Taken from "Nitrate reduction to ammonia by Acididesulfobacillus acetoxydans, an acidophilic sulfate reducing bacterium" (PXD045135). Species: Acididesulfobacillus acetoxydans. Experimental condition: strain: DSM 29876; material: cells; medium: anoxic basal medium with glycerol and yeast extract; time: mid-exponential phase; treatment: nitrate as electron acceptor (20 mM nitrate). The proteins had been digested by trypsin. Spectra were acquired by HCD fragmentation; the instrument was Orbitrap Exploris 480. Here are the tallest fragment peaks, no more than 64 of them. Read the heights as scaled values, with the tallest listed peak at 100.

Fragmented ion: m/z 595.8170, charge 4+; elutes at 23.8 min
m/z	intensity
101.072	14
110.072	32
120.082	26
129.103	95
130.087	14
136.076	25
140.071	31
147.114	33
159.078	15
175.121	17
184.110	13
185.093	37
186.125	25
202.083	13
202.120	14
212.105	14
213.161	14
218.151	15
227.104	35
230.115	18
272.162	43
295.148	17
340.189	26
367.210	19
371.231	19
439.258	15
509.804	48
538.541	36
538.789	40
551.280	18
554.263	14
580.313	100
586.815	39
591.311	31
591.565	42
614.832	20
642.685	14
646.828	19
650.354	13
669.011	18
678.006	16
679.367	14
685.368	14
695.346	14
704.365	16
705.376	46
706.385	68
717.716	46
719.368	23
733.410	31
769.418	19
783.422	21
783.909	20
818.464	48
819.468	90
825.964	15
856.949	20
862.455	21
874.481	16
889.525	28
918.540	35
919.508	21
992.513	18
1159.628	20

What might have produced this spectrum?
QTPEIVFKYDPSIEHGAHIAK
ID confidence: very high, 99%

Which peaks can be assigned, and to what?
580.31 y11²⁺ | 129.10 y1-H2O | 717.72 y19³⁺ | 591.57 precursor-NH3⁴⁺ | 538.79 y19⁴⁺ iso1 | 538.54 y19⁴⁺ | 147.11 y1 | 110.07 H immonium | 733.41 y7 | 591.31 precursor-H2O⁴⁺ | 120.08 F immonium | 340.19 int(PEI) | 136.08 Y immonium | 719.37 y13²⁺ | 783.42 y14²⁺ | 862.46 y8 | 856.95 y15²⁺ | 1159.63 y11 | 367.21 y7²⁺ | 230.12 b2 | 551.28 b5-H2O | 439.26 int(PEIV) | 218.15 y2 | 554.26 int(FKYD) | 130.09 y1-NH3 | 202.12 a2 | 212.11 b2-H2O | 101.07 a1 | 685.37 y18³⁺ | 650.35 b6-H2O